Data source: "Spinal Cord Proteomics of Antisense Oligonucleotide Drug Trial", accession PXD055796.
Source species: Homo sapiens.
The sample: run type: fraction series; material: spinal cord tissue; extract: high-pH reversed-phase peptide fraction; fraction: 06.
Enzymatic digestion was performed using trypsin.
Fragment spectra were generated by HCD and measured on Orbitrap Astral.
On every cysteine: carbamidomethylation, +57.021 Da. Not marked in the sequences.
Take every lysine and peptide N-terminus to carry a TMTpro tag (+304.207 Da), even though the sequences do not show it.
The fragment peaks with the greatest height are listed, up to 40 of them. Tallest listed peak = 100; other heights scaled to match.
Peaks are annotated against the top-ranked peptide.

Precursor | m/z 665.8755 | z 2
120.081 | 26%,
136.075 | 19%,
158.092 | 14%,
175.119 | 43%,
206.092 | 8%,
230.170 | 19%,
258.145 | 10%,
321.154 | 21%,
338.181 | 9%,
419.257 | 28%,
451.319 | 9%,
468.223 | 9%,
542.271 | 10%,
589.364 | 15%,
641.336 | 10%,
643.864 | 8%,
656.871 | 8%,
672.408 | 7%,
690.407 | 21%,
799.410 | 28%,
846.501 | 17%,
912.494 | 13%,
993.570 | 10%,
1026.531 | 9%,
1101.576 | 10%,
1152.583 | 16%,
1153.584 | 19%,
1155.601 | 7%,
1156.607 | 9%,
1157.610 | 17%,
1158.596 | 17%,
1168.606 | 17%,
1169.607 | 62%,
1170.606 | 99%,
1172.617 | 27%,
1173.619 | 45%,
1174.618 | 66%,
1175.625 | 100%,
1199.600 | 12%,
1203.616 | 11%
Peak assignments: F immonium at 120.081 | Y immonium at 136.075 | y1-NH3 at 158.092 | y1 at 175.119 | int(GTV) at 258.145 | y2-NH3 at 321.154 | y2 at 338.181 | b1 at 419.257 | y3-NH3 at 468.223 | y4 at 542.271 | b3 at 589.364 | y5 at 641.336 | precursor-H2O++ at 656.871 | b4 at 690.407 | y7 at 799.410 | b6 at 846.501 | y8 at 912.494 | b7 at 993.570
Peptide matches:
#1 NLGTVGFYR, 99%
PTMs: only the fixed ones
Precursor mass error: -0.1 ppm
Cleavages seen: 8 of 8
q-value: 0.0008
Protein: Puromycin-sensitive aminopeptidase (NPEPPS, P55786)
Residues: 582-590
Measured neutral mass: 1329.736 Da
Termini: one end was not made by the enzyme
Residues the ladder does not order: none